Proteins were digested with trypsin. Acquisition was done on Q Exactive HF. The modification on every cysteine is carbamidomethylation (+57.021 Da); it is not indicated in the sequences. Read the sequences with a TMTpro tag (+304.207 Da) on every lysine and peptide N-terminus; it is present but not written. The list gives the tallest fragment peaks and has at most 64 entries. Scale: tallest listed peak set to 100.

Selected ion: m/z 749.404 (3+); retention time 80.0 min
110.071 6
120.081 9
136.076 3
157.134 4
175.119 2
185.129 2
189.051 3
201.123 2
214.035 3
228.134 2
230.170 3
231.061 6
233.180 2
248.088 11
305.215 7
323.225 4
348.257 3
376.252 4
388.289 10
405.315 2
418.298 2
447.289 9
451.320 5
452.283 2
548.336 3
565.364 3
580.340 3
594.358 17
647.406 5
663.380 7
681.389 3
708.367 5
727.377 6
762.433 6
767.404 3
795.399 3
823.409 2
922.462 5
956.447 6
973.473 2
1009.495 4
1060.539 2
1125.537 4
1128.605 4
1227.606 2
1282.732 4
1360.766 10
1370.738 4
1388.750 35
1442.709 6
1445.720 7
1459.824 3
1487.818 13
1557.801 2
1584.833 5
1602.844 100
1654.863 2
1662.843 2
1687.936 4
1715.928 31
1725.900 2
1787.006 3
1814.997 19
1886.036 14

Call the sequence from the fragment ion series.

The neutral mass is 2245.190 Da for the 3+ precursor at m/z 749.404.

Stepping through the b ions from the N-terminus, beginning from a proton (1.007):
b1 376.252: +375.245 = A with the terminal +304.21
b2 447.289: +71.037 = A
b3 594.358: +147.069 = F
b4 681.389: +87.031 = S
b6 956.447: +275.058 = a gap that fits C(+57.02) + D (order open)
b7 1388.750: +432.303 = K(+304.21)
b8 1487.818: +99.068 = V
b9 1602.844: +115.026 = D
b10 1715.928: +113.084 = L/I
b11 1814.997: +99.069 = V
b12 1886.036: +71.039 = A
From the last b ion up to MH+ less water: 342.15 = a stretch of undetermined residues

Sequence with mass gaps: AAFS{275.058}KVDLVA{342.15}. I and L are not distinguished.

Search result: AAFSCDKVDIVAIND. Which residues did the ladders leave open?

- C(+57.02)D: calculated 275.058, observed 275.058
- IND: calculated 342.154, observed 342.15
Peptide mass: 2245.191 Da (calculated).

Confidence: firm, 99%
Annotation: 1602.844 = b9; 1388.750 = b7; 1715.928 = b10; 1814.997 = b11; 594.358 = b3; 1886.036 = b12; 1487.818 = b8; 248.088 = y2; 447.289 = b2; 120.081 = immonium F; 305.215 = tag ion; 663.380 = b4-H2O; 762.433 = DKVD internal; 956.447 = b6; 231.061 = y2-NH3; 708.367 = CDK internal; 647.406 = DKV internal; 1584.833 = b9-H2O; 376.252 = b1; 1370.738 = b7-H2O; 157.134 = AI-CO internal; 1687.936 = a10; 681.389 = b4; 348.257 = a1; 795.399 = SCDK internal; 548.336 = DK internal; 1787.006 = a11; 1459.824 = a8; 228.134 = IN internal; 185.129 = AI internal; 823.409 = b5-H2O